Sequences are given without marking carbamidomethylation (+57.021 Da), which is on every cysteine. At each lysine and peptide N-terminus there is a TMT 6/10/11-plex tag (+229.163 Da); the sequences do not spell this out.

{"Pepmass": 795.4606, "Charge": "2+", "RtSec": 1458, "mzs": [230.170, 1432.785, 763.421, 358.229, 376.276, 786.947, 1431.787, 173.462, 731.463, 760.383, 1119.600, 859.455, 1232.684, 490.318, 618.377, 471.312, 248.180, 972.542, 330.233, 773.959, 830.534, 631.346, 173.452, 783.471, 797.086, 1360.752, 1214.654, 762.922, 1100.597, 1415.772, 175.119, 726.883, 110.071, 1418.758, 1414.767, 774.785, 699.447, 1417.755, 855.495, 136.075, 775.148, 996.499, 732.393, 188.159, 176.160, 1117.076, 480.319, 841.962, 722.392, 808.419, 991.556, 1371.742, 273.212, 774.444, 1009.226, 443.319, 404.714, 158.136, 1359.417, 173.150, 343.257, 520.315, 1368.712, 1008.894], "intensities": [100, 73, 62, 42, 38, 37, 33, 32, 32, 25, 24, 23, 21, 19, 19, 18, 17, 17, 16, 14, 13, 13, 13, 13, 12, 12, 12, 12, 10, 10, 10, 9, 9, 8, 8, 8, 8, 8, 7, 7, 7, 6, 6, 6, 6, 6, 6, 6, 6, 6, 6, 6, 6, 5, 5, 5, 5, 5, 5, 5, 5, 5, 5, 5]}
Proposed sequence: QLCEVLQNK (confidence 99%)
Modifications: only the fixed ones; Elemental formula: C63[13C]8H122N16[15N]2O20S; Monoisotopic mass: 1588.9013 Da; Cleavages seen: 8 of 8; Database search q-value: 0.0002; Order taken from the database: none
Interpreted peaks: 230.170 (whole tag) | 358.229 (b1) | 376.276 (y1) | 786.947 (precursor-NH3++) | 731.463 (y4) | 760.383 (b4) | 1119.600 (y7) | 859.455 (b5) | 1232.684 (y8) | 490.318 (y2) | 618.377 (y3) | 471.312 (b2) | 972.542 (b6) | 330.233 (a1) | 830.534 (y5) | 631.346 (b3) | 1214.654 (b8) | 1100.597 (b7) | 732.393 (a4) | 443.319 (a2)

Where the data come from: Taxon: Homo sapiens. Recorded for this sample: material: sperm from semen; clinical group: normal. Protease used: trypsin. MS2 spectra: HCD, acquired on Orbitrap Fusion.